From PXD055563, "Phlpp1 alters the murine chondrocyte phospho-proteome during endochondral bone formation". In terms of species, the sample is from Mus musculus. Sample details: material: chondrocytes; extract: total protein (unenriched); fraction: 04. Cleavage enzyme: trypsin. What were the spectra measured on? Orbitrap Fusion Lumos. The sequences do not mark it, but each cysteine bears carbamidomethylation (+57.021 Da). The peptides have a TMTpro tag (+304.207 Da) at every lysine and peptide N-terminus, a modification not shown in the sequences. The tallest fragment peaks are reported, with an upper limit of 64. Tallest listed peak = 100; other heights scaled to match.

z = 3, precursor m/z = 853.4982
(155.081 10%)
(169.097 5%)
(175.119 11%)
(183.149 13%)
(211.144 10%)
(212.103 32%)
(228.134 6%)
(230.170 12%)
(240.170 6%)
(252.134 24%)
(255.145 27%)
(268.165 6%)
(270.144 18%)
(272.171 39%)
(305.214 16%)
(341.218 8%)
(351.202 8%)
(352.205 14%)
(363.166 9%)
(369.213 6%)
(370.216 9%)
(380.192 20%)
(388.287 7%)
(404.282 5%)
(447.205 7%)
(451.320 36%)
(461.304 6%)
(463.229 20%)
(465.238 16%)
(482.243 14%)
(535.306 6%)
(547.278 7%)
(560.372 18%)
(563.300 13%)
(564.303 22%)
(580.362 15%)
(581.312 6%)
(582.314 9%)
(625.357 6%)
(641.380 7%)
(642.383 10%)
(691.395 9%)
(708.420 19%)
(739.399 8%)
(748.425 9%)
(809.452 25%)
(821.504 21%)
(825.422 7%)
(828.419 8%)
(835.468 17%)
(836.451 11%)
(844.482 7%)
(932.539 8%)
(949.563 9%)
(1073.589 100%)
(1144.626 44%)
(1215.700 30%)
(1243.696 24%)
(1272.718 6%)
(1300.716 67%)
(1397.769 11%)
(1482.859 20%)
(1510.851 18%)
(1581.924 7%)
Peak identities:
- 451.32: y1
- 580.36: y2
- 708.42: y3
- 821.50: y4
- 949.56: y5
- 748.43: b4
- 1073.59: b7
- 1144.63: b8
- 1243.70: b9
- 1300.72: b10
- 1397.77: b11
- 1510.85: b12
- 691.40: y3-NH3
- 932.54: y5-NH3
- 844.48: b5-NH3
- 564.30: b8-NH3²⁺
- 1215.70: a9
- 1272.72: a10
- 1482.86: a12
- 155.08: internal-GP
- 183.15: internal-LP-CO
- 211.14: internal-LP
- 228.13: internal-VQ
- 268.17: internal-GPI
- 341.22: internal-IVQ
- 305.21: cleaved tag
Likeliest peptide: RSAELPDAVGPIVQLQEK
Probability correct: 0.99
PTMs: only the fixed ones | Formula: C101[13C]14H194N26[15N]4O34 | Monoisotopic mass: 2557.4725 Da | Share of listed intensity explained: 53% | Cleavages seen: 12 of 17 | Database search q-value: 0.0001 | Protein's organism: Mus musculus